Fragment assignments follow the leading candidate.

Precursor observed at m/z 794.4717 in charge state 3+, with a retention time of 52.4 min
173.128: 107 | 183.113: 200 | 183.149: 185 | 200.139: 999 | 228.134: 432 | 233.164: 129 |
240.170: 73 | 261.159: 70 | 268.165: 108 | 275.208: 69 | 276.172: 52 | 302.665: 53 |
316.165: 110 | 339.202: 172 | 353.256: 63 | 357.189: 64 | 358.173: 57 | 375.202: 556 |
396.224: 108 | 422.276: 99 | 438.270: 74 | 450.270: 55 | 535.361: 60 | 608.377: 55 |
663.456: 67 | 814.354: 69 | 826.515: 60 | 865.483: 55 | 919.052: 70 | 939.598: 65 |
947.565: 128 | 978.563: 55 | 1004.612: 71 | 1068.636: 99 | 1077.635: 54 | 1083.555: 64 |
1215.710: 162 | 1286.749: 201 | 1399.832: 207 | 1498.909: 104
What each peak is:
275.21: y2
422.28: y3
535.36: y4
663.46: y5
826.52: y6
939.60: y7
1068.64: y8
1215.71: y9
1286.75: y10
1399.83: y11
1498.91: y12
919.05: y15^2
947.57: y16^2
1077.64: y18^2
228.13: b2
375.20: b3
357.19: b3-H2O
358.17: b3-NH3
865.48: b8-H2O
200.14: a2
233.16: internal-LF-CO
261.16: internal-LF
268.17: internal-LGP
276.17: internal-FK
339.20: internal-PIQ
396.22: internal-GPIQ
438.27: internal-PIQV
Proposed peptide: NLFLGPIQVLAFELYKIFKK
Conf.: 99%
PTMs: none
Formula: C119H185N25O26
Intensity explained: 79%
Measured neutral mass: 2380.393 Da
Order not fixed by the main ion series: N1-L2, P6-Q8

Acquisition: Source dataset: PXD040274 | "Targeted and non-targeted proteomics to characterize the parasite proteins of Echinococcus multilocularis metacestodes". Material from Echinococcus multilocularis was analysed. Sample details: material: metacestode vesicle tissue; method: nanoLC C18, Q Exactive, data-dependent label-free. The peptides result from digestion with trypsin. Fragmented using HCD.